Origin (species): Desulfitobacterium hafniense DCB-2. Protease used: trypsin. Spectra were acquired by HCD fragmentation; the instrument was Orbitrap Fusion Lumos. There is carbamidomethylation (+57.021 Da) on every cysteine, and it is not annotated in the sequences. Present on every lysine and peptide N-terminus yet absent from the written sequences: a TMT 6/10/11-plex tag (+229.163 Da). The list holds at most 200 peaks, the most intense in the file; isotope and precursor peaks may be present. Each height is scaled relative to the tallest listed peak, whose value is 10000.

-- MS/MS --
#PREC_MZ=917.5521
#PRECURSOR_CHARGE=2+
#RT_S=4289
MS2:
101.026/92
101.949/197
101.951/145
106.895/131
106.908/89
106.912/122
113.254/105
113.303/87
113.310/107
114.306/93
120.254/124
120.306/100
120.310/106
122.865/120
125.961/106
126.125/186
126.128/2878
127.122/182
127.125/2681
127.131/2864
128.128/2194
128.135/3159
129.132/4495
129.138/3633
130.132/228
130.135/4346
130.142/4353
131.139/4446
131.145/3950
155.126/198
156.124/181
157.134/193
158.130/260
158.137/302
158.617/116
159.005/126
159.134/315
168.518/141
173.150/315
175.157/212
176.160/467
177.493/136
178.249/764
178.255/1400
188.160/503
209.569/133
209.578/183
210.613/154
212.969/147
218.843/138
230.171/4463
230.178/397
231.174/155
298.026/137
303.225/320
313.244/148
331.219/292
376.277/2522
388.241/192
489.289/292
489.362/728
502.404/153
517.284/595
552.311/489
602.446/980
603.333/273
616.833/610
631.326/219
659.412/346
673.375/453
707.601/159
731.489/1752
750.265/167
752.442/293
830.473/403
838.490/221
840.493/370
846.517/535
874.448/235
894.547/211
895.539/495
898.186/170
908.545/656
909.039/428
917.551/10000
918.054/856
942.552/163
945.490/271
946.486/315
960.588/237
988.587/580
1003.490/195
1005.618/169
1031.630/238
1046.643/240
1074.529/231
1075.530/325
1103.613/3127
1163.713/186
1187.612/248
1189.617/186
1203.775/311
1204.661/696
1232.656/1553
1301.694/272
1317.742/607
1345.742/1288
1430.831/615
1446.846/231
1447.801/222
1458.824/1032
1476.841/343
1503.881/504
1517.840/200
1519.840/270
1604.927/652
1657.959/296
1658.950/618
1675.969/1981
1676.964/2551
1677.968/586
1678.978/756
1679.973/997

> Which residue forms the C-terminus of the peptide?
That is lysine (K).

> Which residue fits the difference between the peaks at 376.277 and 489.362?
gap=113.085; residue=leucine or isoleucine (L/I); residue mass=113.084

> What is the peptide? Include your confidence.
1) TGENKDELLK: 0.99

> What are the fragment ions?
{"917.551": "parent++", "129.132": "tag reporter", "230.171": "tag ion", "131.139": "tag reporter", "130.142": "tag reporter", "130.135": "tag reporter", "131.145": "tag reporter", "129.138": "tag reporter", "128.135": "tag reporter", "1103.613": "b6", "126.128": "tag reporter", "127.131": "tag reporter", "127.125": "tag reporter", "376.277": "y1", "128.128": "tag reporter", "731.489": "y4", "1232.656": "b7", "1345.742": "b8", "1458.824": "b9", "602.446": "y3", "918.054": "parent++ isotope", "489.362": "y2", "1204.661": "a7", "908.545": "parent-H2O++", "1430.831": "a9", "616.833": "b7++", "1317.742": "a8", "517.284": "b3", "988.587": "b5", "846.517": "y5", "1503.881": "y9", "552.311": "b6++", "673.375": "b8++", "909.039": "parent-H2O++ isotope", "659.412": "y7++", "303.225": "a1", "1203.775": "y6", "752.442": "y9++", "331.219": "b1", "489.289": "a3", "603.333": "a4", "960.588": "a5", "130.132": "tag reporter", "631.326": "b4", "388.241": "b2", "126.125": "tag reporter", "127.122": "tag reporter", "231.174": "tag ion isotope"}

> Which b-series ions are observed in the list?
b1, b2, b3, b4, b5, b6, b7, b8 and b9.

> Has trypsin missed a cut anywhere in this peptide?
1; cleavage was missed after K5.

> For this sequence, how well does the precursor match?
Calculated m/z: 917.5481; error: +4.4 ppm.